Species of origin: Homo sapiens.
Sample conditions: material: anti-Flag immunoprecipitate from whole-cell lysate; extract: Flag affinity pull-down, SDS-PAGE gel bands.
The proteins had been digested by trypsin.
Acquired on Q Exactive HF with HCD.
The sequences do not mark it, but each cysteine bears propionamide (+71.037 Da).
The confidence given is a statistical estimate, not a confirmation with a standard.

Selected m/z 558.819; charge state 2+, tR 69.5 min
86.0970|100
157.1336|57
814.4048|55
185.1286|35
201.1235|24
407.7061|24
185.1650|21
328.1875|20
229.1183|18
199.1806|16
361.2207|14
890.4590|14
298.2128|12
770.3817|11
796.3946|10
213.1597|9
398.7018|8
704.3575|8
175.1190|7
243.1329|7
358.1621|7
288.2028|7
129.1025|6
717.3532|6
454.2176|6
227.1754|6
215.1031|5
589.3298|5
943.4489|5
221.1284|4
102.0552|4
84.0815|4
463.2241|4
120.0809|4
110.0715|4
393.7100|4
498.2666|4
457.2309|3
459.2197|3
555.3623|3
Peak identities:
175.1190  y1 +R
288.2028  y2 +L
589.3298  y5 +SVD
704.3575  y6 +N[Deamidated]
890.4590  y8 +SV
227.1754  b2 +II
199.1806  a2
328.1875  internal-VDL
86.0970  imm. L/I
Peptide candidates: {"IISVN[Deamidated]SVDLR": "favoured"}
Observed mass: 1115.623 Da